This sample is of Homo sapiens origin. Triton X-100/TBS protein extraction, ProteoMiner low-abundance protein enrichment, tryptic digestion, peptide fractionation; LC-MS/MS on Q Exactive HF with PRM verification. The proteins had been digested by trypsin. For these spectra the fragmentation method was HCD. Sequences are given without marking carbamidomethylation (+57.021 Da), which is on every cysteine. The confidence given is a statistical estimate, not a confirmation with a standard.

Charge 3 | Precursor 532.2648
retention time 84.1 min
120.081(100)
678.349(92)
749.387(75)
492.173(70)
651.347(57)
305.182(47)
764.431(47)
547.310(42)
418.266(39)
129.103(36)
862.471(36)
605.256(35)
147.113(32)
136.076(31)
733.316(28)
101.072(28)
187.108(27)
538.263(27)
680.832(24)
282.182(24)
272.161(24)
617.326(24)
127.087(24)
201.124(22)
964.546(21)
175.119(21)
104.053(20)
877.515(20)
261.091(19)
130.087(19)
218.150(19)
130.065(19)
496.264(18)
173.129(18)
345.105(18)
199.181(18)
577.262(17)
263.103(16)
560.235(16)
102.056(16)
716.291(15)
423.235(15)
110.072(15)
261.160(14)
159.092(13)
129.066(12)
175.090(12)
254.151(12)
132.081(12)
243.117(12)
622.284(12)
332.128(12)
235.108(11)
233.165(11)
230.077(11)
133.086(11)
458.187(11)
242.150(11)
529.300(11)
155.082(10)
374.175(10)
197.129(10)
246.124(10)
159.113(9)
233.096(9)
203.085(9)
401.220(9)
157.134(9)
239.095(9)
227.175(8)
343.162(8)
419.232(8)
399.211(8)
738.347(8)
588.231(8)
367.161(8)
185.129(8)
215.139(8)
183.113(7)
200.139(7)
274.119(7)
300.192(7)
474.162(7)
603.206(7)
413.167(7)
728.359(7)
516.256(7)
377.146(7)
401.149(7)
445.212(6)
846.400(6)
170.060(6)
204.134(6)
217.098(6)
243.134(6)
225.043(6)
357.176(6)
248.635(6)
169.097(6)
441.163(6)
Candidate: FDNDLQLAMELSAK
Posterior probability: 99%
Calculated monoisotopic mass: 1593.7709 Da
Explained intensity: 59%
Taxon: Homo sapiens
Assignments: 101.07 = Imm-Q | 102.06 = Imm-E | 104.05 = Imm-M | 120.08 = Imm-F | 129.10 = y1-H2O | 130.09 = y1-NH3 | 147.11 = y1 | 157.13 = internal-LA-CO | 175.09 = internal-AM-CO | 185.13 = internal-LA | 200.14 = y2-H2O | 201.12 = y2-NH3 | 203.09 = internal-AM | 215.14 = internal-EL-CO | 218.15 = y2 | 230.08 = internal-DN | 233.10 = internal-ME-CO | 235.11 = a2 | 242.15 = internal-LQ | 243.13 = internal-EL | 254.15 = internal-LSA-H2O | 261.09 = internal-ME | 263.10 = b2 | 272.16 = internal-LSA | 305.18 = y3 | 332.13 = internal-AME | 343.16 = internal-NDL | 345.11 = internal-DND | 357.18 = internal-DLQ | 374.18 = internal-MEL | 377.15 = b3 | 418.27 = y4 | 445.21 = internal-LAME | 458.19 = internal-DNDL | 474.16 = b4-H2O | 492.17 = b4 | 529.30 = y5-H2O | 547.31 = y5 | 577.26 = a5 | 588.23 = b5-NH3 | 605.26 = b5 | 678.35 = y6 | 716.29 = b6-NH3 | 733.32 = b6 | 749.39 = y7 | 846.40 = b7 | 862.47 = y8